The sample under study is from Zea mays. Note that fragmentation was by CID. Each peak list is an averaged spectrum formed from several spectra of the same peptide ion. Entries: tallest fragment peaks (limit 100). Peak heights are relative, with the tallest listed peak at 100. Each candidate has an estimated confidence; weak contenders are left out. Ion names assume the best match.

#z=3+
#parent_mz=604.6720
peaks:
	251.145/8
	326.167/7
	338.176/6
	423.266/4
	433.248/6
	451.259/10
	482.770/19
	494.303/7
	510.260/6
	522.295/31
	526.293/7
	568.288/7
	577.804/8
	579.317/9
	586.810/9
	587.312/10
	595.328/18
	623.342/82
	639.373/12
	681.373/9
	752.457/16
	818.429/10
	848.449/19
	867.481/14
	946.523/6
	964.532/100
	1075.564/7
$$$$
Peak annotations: y4 = 526.29, y5 +L = 639.37, y6 +L = 752.46, y7 +D = 867.48, y8 +P = 964.53, y8^2 = 482.77, y10^2 +PQ = 595.33, y12^2 +AT = 681.37, b2 +HL = 251.15, b3 +S = 338.18, b4 +L = 451.26, b5 +A = 522.30, b6 +T = 623.34, b8 +PQ = 848.45, b11^2 +PDL = 587.31, y8-18 = 946.52, y9-17 = 1075.56, y10-17^2 = 586.81, b4-18 = 433.25, a4 = 423.27, a5 = 494.30, internal PDL = 326.17, internal PDLLE = 568.29
Peptide: HLSLATPQPDLLELHK
Estimated confidence: almost certain, 99%
Other contenders: none close
Monoisotopic mass: 1810.9941 Da | Share of listed intensity explained: 93% | Cleavages seen: 10 of 15 | Residues whose order the peaks leave open: H1-L2, P7-Q8, E13-K16